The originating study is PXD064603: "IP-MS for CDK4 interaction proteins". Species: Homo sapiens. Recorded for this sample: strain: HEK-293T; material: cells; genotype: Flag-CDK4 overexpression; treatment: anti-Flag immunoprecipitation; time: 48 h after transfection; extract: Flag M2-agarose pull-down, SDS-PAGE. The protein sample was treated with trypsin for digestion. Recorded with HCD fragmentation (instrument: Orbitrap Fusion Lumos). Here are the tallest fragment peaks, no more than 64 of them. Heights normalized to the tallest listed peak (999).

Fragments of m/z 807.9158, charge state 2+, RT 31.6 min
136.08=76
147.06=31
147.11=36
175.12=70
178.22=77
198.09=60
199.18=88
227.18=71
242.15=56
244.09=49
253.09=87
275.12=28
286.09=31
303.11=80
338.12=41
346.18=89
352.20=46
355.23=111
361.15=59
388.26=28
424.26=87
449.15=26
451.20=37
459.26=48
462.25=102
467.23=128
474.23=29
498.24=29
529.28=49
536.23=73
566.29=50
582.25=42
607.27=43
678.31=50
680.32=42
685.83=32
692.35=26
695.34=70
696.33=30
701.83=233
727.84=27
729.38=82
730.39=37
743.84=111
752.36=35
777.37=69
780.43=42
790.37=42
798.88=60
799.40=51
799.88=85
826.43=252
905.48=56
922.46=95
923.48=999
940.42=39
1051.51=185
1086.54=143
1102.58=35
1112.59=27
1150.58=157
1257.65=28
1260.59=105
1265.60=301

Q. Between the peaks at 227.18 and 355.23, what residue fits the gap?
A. A gap of 128.05 fits glutamine (Q), residue mass 128.06.

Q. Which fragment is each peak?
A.
136.08 → imm. Y
147.11 → y1
199.18 → a2
227.18 → b2
242.15 → internal-LQ
275.12 → internal-QC(+71.04)-CO
303.11 → internal-QC(+71.04)
338.12 → internal-C(+71.04)Y
355.23 → b3
388.26 → y4
462.25 → y9^2
529.28 → b4
536.23 → internal-PPPED
607.27 → internal-PPPEDA
685.83 → y12-H2O^2
692.35 → b5
729.38 → y7
799.40 → precursor-NH3^2
826.43 → y8
905.48 → y9-H2O
923.48 → y9
1086.54 → y10
1260.59 → y11

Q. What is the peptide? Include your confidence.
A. LLQC(+71.04)YPPPEDAAVK
Est. probability: 90%

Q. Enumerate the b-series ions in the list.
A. b2, b3, b4 and b5.

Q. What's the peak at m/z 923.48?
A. The annotation at m/z 923.48 is y9, which stands for the last 9 residues (PPPEDAAVK), charge 1+.

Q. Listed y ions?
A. y1, y4, y7, y8, y9, y10 and y11.

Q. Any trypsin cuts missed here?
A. None present.